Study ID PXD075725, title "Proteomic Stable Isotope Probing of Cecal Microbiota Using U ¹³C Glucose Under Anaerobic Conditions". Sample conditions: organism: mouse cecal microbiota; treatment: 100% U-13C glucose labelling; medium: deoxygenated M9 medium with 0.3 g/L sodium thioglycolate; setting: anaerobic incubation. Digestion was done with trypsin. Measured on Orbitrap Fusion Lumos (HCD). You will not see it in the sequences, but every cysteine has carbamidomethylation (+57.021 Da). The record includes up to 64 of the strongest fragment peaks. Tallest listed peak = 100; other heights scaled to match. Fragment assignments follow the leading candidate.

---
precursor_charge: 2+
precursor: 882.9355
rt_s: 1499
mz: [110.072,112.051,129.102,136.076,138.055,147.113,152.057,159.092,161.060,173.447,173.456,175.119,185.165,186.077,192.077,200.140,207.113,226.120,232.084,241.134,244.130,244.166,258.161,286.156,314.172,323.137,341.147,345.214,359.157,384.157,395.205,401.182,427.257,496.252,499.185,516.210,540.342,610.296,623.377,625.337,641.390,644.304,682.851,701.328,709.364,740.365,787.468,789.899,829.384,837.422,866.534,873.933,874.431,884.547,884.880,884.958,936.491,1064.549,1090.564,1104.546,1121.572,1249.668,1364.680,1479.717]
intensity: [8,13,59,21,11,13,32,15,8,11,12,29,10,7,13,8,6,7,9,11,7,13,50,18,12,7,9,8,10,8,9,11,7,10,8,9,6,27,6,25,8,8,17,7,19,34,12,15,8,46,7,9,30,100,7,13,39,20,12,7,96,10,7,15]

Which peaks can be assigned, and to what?
y_1: 175.119
y_3: 395.205
y_4: 496.252
y_5: 610.296
y_6: 709.364
y_7: 837.422
y_8: 936.491
y_9: 1064.549
y_10: 1121.572
y_11: 1249.668
y_11 2+: 625.337
y_12 2+: 682.851
y_13: 1479.717
y_13 2+: 740.365
y_14 2+: 789.899
b_2: 286.156
b_3: 401.182
b_4: 516.210
b_5: 644.304
b_6: 701.328
b_7: 829.384
y_10-NH3: 1104.546
a_2: 258.161
p-H2O 2+: 873.933
p-NH3 2+: 874.431
int DK: 244.130
int DDK: 359.157
imm(Y): 136.076
imm(W): 159.092

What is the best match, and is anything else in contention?
- WVDDKGQVQVNTGYR (confidence 0.99)